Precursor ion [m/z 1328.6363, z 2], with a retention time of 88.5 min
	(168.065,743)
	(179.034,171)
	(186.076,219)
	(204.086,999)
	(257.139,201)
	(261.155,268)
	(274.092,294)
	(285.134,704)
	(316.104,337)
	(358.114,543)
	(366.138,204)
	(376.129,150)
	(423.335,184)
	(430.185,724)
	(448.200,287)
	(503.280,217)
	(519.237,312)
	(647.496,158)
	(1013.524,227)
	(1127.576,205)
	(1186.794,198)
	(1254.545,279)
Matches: {"HFYASEGFTVDFKNPAEAAAEINK": "fairly confident"}
Modified residues: none
Molecular formula: C121H174N30O38
Monoisotopic mass: 2655.2605 Da
Precursor mass error: -0.9 ppm
Backbone bonds with an ion: 8 of 23
From protein: Alpha-1-antitrypsin homolog (LOC106608112, A0A1S3SAE4)
Taxon: Salmo salar
Measured neutral mass: 2655.258 Da
Stretches of unproven order: H1-F2, S5-D11, F12-K13, P15-A20, E21-I22, N23-K24
Peaks accounted for: 257.139 (a2) | 261.155 (y2) | 285.134 (b2) | 430.185 (b3-H2O) | 448.200 (b3) | 503.280 (y4) | 519.237 (b4) | 1013.524 (y10) | 1127.576 (y11) | 1254.545 (b11)

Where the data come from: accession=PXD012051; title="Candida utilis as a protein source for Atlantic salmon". Material from Salmo salar was analysed. Sample details: material: blood plasma. The digesting enzyme was trypsin. The spectra were recorded on Q Exactive.